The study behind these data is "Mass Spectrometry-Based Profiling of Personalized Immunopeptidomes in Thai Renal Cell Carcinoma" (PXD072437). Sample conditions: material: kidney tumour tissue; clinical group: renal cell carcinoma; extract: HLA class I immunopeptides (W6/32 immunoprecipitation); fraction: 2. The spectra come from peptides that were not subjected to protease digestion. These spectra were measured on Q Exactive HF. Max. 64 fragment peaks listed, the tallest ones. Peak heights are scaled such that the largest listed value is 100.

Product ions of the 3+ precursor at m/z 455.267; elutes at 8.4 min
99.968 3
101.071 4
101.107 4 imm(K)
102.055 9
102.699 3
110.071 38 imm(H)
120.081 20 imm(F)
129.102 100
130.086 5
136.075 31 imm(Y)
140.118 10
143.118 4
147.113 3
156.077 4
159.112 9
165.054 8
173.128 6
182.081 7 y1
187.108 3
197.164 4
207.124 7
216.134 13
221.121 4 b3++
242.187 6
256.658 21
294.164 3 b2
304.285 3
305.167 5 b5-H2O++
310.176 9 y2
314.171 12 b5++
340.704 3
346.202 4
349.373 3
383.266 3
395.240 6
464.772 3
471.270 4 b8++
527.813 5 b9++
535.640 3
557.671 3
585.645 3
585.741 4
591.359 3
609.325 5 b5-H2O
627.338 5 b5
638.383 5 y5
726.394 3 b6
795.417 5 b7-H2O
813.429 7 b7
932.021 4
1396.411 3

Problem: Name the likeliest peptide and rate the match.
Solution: HRFVSVSKLKY
Posterior probability: 99%

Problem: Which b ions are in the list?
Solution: b2, b3, b5, b6, b7, b8 and b9.

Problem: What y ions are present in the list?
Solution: y1, y2 and y5.